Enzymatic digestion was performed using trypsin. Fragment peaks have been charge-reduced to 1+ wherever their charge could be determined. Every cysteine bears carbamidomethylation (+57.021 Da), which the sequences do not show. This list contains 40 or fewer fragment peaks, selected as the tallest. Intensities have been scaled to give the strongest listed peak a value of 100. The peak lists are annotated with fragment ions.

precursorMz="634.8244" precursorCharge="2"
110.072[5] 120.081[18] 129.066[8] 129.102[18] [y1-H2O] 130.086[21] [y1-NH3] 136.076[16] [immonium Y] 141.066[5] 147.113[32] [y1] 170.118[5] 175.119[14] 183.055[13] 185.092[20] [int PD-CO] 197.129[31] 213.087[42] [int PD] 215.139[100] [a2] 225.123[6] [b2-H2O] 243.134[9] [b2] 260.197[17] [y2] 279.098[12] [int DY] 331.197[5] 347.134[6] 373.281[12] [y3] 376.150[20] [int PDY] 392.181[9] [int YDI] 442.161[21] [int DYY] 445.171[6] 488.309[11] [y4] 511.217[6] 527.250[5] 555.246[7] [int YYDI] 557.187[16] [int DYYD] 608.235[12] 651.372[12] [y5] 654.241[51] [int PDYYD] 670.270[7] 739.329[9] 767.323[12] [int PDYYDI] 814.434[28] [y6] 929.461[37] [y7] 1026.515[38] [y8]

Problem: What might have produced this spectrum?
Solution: ELPDYYDIIK - 0.99

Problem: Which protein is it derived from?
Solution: ATP-dependent helicase brm (LOC118262304, A0A2H1W267, Spodoptera frugiperda), residues 1560 to 1569.

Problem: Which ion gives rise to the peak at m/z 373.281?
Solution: m/z 373.281 = y3; the last 3 residues (IIK), charge 1+.

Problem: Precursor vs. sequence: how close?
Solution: From the calculated m/z, 634.8241, an error of +0.5 ppm follows.

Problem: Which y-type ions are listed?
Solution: y1, y2, y3, y4, y5, y6, y7 and y8.